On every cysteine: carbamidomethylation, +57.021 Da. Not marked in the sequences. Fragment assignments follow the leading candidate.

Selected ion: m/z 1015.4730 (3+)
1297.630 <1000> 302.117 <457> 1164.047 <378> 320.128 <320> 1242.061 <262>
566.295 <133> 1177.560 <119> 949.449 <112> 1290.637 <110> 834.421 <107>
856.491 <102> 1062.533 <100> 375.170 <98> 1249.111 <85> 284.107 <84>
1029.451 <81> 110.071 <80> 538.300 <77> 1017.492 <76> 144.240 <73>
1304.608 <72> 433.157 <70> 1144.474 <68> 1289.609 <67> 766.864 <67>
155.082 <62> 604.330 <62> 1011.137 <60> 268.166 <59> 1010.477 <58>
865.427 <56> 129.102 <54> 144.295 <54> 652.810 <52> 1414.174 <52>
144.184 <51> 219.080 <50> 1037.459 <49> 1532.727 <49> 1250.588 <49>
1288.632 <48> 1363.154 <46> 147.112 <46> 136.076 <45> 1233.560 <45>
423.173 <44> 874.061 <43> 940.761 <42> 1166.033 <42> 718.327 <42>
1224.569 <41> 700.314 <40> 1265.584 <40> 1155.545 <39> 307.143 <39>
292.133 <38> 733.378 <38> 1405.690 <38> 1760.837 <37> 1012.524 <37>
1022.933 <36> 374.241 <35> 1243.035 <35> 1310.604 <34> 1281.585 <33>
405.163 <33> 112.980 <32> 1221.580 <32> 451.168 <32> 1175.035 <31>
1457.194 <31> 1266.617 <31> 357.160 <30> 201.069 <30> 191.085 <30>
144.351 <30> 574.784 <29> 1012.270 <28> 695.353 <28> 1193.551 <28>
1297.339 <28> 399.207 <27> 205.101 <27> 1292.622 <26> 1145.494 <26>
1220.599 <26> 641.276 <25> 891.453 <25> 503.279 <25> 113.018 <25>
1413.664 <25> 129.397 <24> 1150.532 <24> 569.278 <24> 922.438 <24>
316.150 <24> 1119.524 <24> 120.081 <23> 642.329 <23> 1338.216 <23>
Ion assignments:
147.112: y1
374.241: y3
503.279: y4
604.330: y5
733.378: y6
834.421: y7
949.449: y8
1062.533: y9
1177.560: y10
1290.637: y11
1164.047: y19++
1220.599: y20++
1249.111: y21++
1297.630: y22++
1363.154: y23++
1413.664: y24++
1457.194: y25++
219.080: b2
320.128: b3
451.168: b4
718.327: b7
129.102: y1-H2O
1155.545: y19-NH3++
1288.632: y22-H2O++
201.069: b2-H2O
302.117: b3-H2O
433.157: b4-H2O
700.314: b7-H2O
191.085: a2
292.133: a3
423.173: a4
155.082: internal PG
268.166: internal PGL
399.207: internal MPGL
120.081: immonium F
136.076: immonium Y
1414.174: y24++ M+1
Proposed peptide: MSTMPGLPTRPCFYDIDLDTETEQVK
Certainty: 99%
Chemical formula: C131H206N32O45S3
Precursor mass error: -0.2 ppm
Explained intensity: 56%
Backbone bonds with an ion: 17 of 25
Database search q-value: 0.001
Organism: Mus musculus
Neutral mass: 3043.397 Da
Stretches of unproven order: P8-D15, Q24-V25

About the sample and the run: The analysed material came from Mus musculus. Sample conditions: material: primary myoblasts; genotype: floxed control (Tnf flox); time: 2 days differentiation; extract: nuclear protein fraction. The digesting enzyme was trypsin. Fragmentation was carried out by HCD, with Orbitrap Exploris 480 as the instrument.